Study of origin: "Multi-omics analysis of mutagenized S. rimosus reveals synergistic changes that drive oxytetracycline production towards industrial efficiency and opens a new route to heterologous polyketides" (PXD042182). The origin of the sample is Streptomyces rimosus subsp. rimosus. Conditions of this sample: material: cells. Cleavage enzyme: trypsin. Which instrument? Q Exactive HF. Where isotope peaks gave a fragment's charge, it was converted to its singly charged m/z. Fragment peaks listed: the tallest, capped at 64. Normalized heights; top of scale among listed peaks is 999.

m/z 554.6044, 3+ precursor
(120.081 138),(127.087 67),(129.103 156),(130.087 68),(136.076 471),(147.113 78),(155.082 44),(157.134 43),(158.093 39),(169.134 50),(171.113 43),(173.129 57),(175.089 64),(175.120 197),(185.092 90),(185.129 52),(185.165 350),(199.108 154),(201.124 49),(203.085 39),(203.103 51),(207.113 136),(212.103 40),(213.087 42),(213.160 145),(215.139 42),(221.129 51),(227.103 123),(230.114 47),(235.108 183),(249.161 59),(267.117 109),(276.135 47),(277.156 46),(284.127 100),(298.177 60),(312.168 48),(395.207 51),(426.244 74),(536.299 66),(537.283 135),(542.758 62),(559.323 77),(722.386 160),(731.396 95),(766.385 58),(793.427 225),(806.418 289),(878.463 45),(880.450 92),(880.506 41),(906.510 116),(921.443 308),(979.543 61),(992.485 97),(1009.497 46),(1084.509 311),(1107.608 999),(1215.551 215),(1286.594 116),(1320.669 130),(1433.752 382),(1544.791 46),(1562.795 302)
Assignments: y1 +K (147.113), y7 (806.418), y8 +D (921.443), y9 +Y (1084.509), y9^2 (542.758), y10 +M (1215.551), y11 +A (1286.594), b2 +VL (213.160), y1-18 (129.103), y1-17 (130.087), a2 (185.165), immonium Y (136.076)
Candidate peptides:
#1 VLYAMYDGGYRPEK (secure)
Formula: C76H112N18O22S | Precursor mass error: -0.3 ppm | Share of listed intensity explained: 31% | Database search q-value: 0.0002 | Precursor neutral mass: 1660.791 Da